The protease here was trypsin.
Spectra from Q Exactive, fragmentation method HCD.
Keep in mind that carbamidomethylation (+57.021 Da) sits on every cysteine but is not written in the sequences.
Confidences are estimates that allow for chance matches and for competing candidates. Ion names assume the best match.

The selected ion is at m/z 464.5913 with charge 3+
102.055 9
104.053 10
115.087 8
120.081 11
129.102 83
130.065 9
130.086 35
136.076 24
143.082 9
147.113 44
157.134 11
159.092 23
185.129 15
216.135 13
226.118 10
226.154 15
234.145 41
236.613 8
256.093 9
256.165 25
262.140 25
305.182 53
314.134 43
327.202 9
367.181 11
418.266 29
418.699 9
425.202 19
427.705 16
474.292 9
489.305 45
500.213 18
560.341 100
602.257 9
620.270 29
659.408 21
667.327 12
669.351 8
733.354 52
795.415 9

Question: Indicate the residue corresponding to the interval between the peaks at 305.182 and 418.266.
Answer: Gap of 113.084 observed, consistent with residue mass 113.084 for leucine or isoleucine (L/I).

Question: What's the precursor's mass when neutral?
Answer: M = (m/z − 1.00728) × 3 = 1390.752 Da.

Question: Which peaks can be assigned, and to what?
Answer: 147.113 = y1+ | 234.145 = y2+ | 305.182 = y3+ | 418.266 = y4+ | 489.305 = y5+ | 560.341 = y6+ | 659.408 = y7+ | 620.270 = b5+ | 733.354 = b6+ | 367.181 = b6++ | 129.102 = y1-H2O+ | 130.086 = y1-NH3+ | 216.135 = y2-H2O+ | 602.257 = b5-H2O+ | 115.087 = AA-CO internal | 143.082 = AA internal | 157.134 = AI-CO internal | 185.129 = AI internal | 256.165 = AAI internal | 327.202 = AAIA internal | 102.055 = imm E | 104.053 = imm M

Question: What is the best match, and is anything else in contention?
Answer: M(ox)NKTELVAAIASK (near certain, 99%)

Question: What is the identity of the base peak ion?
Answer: The peak at m/z 560.341 is the ion y6+, which here means the last 6 residues (AAIASK), charge 1+.

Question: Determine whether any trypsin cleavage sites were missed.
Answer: Total missed: 1 (after K3).